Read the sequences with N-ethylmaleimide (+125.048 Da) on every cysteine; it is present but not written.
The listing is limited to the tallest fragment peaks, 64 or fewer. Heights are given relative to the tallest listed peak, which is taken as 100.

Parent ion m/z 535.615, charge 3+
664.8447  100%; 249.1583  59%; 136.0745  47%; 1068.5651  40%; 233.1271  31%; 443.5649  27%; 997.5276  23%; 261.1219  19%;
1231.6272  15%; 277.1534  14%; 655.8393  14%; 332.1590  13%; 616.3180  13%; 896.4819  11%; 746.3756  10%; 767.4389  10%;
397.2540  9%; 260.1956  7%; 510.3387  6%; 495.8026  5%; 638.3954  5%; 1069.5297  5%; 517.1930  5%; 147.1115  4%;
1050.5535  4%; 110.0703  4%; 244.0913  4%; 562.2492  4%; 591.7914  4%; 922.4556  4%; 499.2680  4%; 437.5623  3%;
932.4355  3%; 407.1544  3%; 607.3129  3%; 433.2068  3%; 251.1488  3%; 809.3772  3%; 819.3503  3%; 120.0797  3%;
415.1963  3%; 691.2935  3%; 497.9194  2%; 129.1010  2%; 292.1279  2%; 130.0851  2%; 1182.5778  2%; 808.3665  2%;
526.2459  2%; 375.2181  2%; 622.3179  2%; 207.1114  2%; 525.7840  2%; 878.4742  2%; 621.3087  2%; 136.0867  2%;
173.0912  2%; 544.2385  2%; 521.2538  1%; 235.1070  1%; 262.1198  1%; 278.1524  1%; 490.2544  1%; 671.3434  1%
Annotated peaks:
110.0703 imm(H)
129.1010 y1-H2O
130.0851 y1-NH3
136.0745 imm(Y)
147.1115 y1
173.0912 int AT
207.1114 int YA-CO
233.1271 int YP-CO
235.1070 int YA
249.1583 a2
251.1488 int LH
260.1956 y2
261.1219 int YP
277.1534 b2
332.1590 int PYA
375.2181 y6-H2O^2
397.2540 y3
433.2068 int PYAT
443.5649 y11^3
497.9194 y12^3
499.2680 y8^2
510.3387 y4
525.7840 y9-H2O^2
562.2492 int PYATE
607.3129 y10-H2O^2
616.3180 y10^2
638.3954 y5
655.8393 y11-H2O^2
664.8447 y11^2
691.2935 int PYATEE
746.3756 y12^2
767.4389 y6
878.4742 y7-H2O
896.4819 y7
997.5276 y8
1050.5535 y9-H2O
1068.5651 y9
1231.6272 y10
Plausible peptides: {"IYPYATEEQLHLK": "very high"}
Modified residues: none
Elemental formula: C75H113N17O22
Explained intensity: 88%
Bonds covered: 12 of 12
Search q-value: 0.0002
Observed mass: 1603.823 Da

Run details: The study covers Yarrowia lipolytica and Rhodotorula toruloides. Sample conditions: strain: IFO0880; material: cells; method: label-free data-dependent acquisition, Orbitrap Fusion Lumos. Protease used: trypsin. Peptides were fragmented with HCD.